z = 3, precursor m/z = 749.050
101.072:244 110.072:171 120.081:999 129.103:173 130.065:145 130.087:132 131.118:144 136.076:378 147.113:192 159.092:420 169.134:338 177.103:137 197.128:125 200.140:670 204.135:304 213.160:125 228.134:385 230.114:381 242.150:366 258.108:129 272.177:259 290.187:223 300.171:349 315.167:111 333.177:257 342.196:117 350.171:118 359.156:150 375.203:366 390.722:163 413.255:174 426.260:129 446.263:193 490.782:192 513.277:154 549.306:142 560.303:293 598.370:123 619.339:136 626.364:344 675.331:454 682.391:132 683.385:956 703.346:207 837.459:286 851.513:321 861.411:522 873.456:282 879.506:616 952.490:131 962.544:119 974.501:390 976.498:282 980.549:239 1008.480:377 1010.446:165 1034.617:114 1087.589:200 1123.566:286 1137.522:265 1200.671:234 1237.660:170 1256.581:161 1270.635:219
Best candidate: VREQLGPVTQEFWDNLE[Carbamidomethyl]K
Match confidence: more likely than not
Assignments:
imm. F: 120.081
b6: 683.385
internal NL-CO: 200.140
b8: 879.506
y6: 861.411
y5: 675.331
imm. W: 159.092
internal NL: 228.134
internal TQ: 230.114
y7: 1008.480
internal QL: 242.150
b5: 626.364
internal PV-CO: 169.134
a8: 851.513
y4: 560.303
y8: 1137.522
y2: 333.177
imm. Q: 101.072
b9: 980.549
y3: 446.263
b9(2+): 490.782
y1: 147.113
y1-H2O: 129.103
b11: 1237.660
b7(2+): 390.722
b4: 513.277
internal TQE: 359.156
y1-NH3: 130.087
internal EQ: 258.108
internal PV: 197.128
a5: 598.370
b9-H2O: 962.544
b6(2+): 342.196
y2-H2O: 315.167

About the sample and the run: The study covers Homo sapiens and Mus musculus. Sample details: strain: AsPC-1 (pancreatic cancer cell line); material: exosomes from cell culture supernatant; extract: sequential ultracentrifugation, tryptic digest. The proteins underwent trypsin digestion. Fragmentation: HCD.